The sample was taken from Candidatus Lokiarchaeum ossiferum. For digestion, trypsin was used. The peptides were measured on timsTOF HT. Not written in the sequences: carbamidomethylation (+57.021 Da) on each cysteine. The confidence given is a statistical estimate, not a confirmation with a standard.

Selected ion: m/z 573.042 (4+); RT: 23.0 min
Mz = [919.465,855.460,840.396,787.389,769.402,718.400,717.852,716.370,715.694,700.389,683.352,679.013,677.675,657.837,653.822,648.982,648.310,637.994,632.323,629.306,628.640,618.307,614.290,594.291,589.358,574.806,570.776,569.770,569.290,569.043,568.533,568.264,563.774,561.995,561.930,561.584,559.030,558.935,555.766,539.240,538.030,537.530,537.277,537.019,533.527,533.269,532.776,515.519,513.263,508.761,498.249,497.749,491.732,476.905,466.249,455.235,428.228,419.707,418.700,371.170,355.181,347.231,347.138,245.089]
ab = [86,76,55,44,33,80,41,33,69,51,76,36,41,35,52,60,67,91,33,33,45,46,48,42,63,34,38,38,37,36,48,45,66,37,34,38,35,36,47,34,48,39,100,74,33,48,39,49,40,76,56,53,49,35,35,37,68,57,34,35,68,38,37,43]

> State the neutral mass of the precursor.
It is 2288.139 Da, since (m/z − 1.00728) × 4 gives that value.

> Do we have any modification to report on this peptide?
No, none.

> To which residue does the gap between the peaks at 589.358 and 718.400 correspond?
Difference 129.042, in line with glutamate (E) (residue mass 129.043).

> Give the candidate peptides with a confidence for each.
GSPHTVHHEVGPAQHEIELSK 99%

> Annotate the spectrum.
y3 at 347.231, y7^2 at 428.228, b9^2 at 491.732, precursor-18^4 at 568.533, b11^2 at 569.770, y5 at 589.358, b12^2 at 618.307, b18^3 at 648.310, b13^2 at 653.822, y18^3 at 683.352, y6-18 at 700.389, y19^3 at 715.694, b14^2 at 717.852, y6 at 718.400, y7 at 855.460

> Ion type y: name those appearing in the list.
y3, y5, y6, y7, y18 and y19.

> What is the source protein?
Glutamine synthetase (NEF87_001499, A0ABY6HRL2), residues 167 to 187.

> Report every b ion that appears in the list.
b9, b11, b12, b13, b14 and b18.